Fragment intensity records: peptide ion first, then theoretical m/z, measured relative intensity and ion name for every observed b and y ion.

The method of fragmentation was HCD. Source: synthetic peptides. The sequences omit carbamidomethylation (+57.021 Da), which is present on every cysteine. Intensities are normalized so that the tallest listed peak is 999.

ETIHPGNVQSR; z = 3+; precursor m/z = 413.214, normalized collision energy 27
175.1190 [93] (y1)
195.6084 [25] (y3++)
231.0975 [11] (b2)
245.1426 [78] (y4++)
262.1510 [689] (y2)
379.2012 [185] (y7++)
390.2096 [999] (y3)
447.7307 [135] (y8++)
481.2405 [28] (b4)
489.2780 [198] (y4)
504.2727 [57] (y9++)
554.7965 [65] (y10++)
603.3209 [48] (y5)
660.3423 [74] (y6)
749.3577 [24] (b7)
757.3951 [294] (y7)
848.4261 [9] (b8)

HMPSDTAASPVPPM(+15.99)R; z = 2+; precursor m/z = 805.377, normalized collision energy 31
175.1190 [56] (y1)
269.1067 [999] (b2)
516.2599 [106] (y4)
568.2184 [16] (b5)
671.3270 [42] (y13++)
712.3810 [77] (y6)
736.8472 [57] (y14++)
799.4131 [59] (y7)
870.4502 [57] (y8)
898.3723 [19] (b9)
1042.5350 [67] (y10)
1094.4935 [50] (b11)
1244.5940 [16] (y12)
1341.6467 [684] (y13)
1472.6873 [21] (y14)

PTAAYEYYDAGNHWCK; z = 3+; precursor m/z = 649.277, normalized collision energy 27
147.1128 [204] (y1)
199.1077 [535] (b2)
270.1448 [255] (b3)
307.1435 [304] (y2)
315.6445 [39] (y4++)
341.1819 [328] (b4)
372.6660 [26] (y5++)
401.1767 [130] (y6++)
436.6952 [508] (y7++)
493.2228 [242] (y3)
494.2087 [179] (y8++)
504.2453 [180] (b5)
575.7404 [221] (y9++)
630.2817 [138] (y4)
633.2878 [420] (b6)
657.2720 [369] (y10++)
721.7933 [293] (y11++)
727.3046 [106] (b13++)
744.3246 [68] (y5)
796.3512 [275] (b7)
801.3461 [399] (y6)
803.3250 [645] (y12++)
838.8436 [467] (y13++)
872.3832 [394] (y7)
874.3621 [999] (y14++)
924.8859 [774] (y15++)
987.4101 [491] (y8)
1074.4415 [119] (b9)
1150.4735 [345] (y9)
1313.5367 [199] (y10)
1442.5793 [77] (y11)

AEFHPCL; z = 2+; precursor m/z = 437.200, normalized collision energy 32
132.1019 [55] (y1)
201.0870 [190] (b2)
292.1326 [245] (y2)
389.1853 [999] (y3)
485.2143 [61] (b4)
526.2442 [40] (y4)
582.2671 [11] (b5)
673.3126 [93] (y5)
742.2977 [27] (b6)
802.3552 [64] (y6)

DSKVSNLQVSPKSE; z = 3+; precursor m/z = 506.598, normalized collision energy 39
148.0604 [91] (y1)
203.0663 [52] (b2)
230.6237 [67] (y4++)
235.0925 [71] (y2)
274.1397 [48] (y5++)
316.1559 [37] (b6++)
331.1612 [98] (b3)
363.1874 [360] (y3)
372.6980 [39] (b7++)
430.2296 [231] (b4)
444.2453 [9] (y8++)
460.2402 [999] (y4)
517.2617 [105] (b5)
547.2722 [521] (y5)
594.3170 [15] (y11++)
631.3046 [577] (b6)
646.3406 [197] (y6)
744.3887 [111] (b7)
774.3992 [29] (y7)
872.4472 [26] (b8)

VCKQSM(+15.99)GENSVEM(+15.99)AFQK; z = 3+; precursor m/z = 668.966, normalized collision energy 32
147.1128 [308] (y1)
260.1064 [371] (b2)
275.1714 [179] (y2)
422.2398 [275] (y3)
468.6993 [110] (b8++)
493.2769 [223] (y4)
516.2599 [67] (b4)
525.7208 [162] (b9++)
569.2368 [202] (b10++)
640.3123 [277] (y5)
769.3549 [999] (y6)
868.4233 [364] (y7)
873.3953 [211] (y15++)
936.3914 [142] (b8)
953.4106 [187] (y16++)
955.4553 [182] (y8)
1069.4983 [255] (y9)
1255.5624 [49] (y11)

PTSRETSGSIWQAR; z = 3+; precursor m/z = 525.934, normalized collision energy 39
175.1190 [455] (y1)
199.1077 [104] (b2)
246.1561 [124] (y2)
286.1454 [45] (b5++)
336.6692 [41] (b6++)
374.2146 [332] (y3)
380.1852 [34] (b7++)
442.2408 [23] (b4)
452.2120 [36] (b9++)
560.2939 [999] (y4)
645.8311 [31] (y11++)
672.3311 [31] (b6)
673.3780 [164] (y5)
689.3471 [267] (y12++)
701.3415 [24] (b13++)
739.8710 [642] (y13++)
759.3632 [41] (b7)
760.4100 [73] (y6)
816.3846 [128] (b8)
817.4315 [107] (y7)
903.4166 [230] (b9)
1005.5112 [39] (y9)
1016.5007 [52] (b10)
1134.5538 [31] (y10)

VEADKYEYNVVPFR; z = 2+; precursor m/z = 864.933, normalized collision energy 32
175.1190 [156] (y1)
229.1183 [491] (b2)
300.1554 [111] (b3)
415.1823 [154] (b4)
419.2401 [764] (y3)
518.3085 [275] (y4)
543.2773 [55] (b5)
617.3770 [120] (y5)
657.8457 [185] (y10++)
706.3406 [175] (b6)
715.3591 [62] (y11++)
731.4199 [231] (y6)
750.8777 [105] (y12++)
815.3990 [126] (y13++)
835.3832 [90] (b7)
894.4832 [496] (y7)
998.4465 [52] (b8)
1023.5258 [750] (y8)
1186.5891 [999] (y9)
1310.6263 [53] (b11)
1314.6841 [143] (y10)
1429.7111 [136] (y11)
1500.7482 [133] (y12)

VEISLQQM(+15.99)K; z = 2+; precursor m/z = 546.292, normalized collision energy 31
147.1128 [245] (y1)
229.1183 [999] (b2)
294.1482 [47] (y2)
342.2024 [79] (b3)
422.2068 [65] (y3)
429.2344 [59] (b4)
432.2364 [176] (y7++)
550.2654 [146] (y4)
663.3494 [185] (y5)
750.3815 [508] (y6)
863.4655 [534] (y7)
992.5081 [82] (y8)

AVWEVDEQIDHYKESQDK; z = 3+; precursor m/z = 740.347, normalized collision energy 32
147.1128 [196] (y1)
171.1128 [252] (b2)
262.1397 [180] (y2)
357.1921 [162] (b3)
477.2303 [261] (y4)
486.2347 [133] (b4)
517.7487 [69] (y8++)
606.2729 [70] (y5)
631.8042 [144] (y10++)
695.8335 [132] (y11++)
734.3679 [181] (y6)
760.3548 [385] (y12++)
817.8683 [583] (y13++)
867.4025 [999] (y14++)
897.4312 [195] (y7)
931.9238 [910] (y15++)
1024.9634 [680] (y16++)
1034.4901 [224] (y8)
1149.5171 [228] (y9)

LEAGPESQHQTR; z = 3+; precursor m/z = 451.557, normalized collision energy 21
175.1190 [4] (y1)
243.1339 [238] (b2)
271.1457 [2] (y4++)
276.1666 [7] (y2)
314.1711 [21] (b3)
335.1750 [2] (y5++)
371.1925 [7] (b4)
378.6910 [11] (y6++)
404.2252 [11] (y3)
443.2123 [3] (y7++)
491.7387 [109] (y8++)
520.2494 [168] (y9++)
541.2841 [18] (y4)
555.7679 [999] (y10++)
597.2878 [2] (b6)
620.2892 [170] (y11++)
669.3427 [8] (y5)
756.3748 [12] (y6)
885.4173 [3] (y7)
982.4701 [2] (y8)

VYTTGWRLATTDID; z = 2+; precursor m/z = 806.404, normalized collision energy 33
134.0448 [220] (y1)
247.1288 [409] (y2)
263.1390 [784] (b2)
364.1867 [243] (b3)
624.8146 [221] (y11++)
1048.5575 [357] (b9)
1147.5742 [365] (y10)
1248.6219 [392] (y11)
1250.6528 [258] (b11)
1349.6696 [573] (y12)
1365.6797 [999] (b12)